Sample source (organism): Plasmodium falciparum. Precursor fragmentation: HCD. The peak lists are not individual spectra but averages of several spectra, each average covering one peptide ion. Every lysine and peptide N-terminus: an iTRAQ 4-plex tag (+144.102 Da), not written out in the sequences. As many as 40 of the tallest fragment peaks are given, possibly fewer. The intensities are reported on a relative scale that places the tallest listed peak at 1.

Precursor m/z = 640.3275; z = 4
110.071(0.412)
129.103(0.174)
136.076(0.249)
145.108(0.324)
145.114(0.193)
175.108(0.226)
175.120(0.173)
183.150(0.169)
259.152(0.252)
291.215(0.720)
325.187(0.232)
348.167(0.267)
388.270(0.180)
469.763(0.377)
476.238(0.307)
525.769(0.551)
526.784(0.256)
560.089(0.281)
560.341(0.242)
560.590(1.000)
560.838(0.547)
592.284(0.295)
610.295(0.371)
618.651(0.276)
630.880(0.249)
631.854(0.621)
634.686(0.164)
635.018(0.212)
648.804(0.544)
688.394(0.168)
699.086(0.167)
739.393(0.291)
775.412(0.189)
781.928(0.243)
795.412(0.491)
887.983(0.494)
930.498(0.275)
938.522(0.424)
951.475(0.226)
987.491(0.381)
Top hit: KDTSTNDMDPLNPYGSSKR
Assignment confidence: good, 90%
Next best: none found
Molecular formula: C99[13C]9H176N29[15N]3O37S; Share of listed intensity explained: 28%; Bond coverage: 5 of 18
Explained peaks:
136.076  immonium Y
145.108  whole tag
175.120  y1
325.187  PLN internal
469.763  y7^2+
525.769  b7^2+
526.784  y8^2+
631.854  y10^2+
648.804  b9^2+
938.522  y7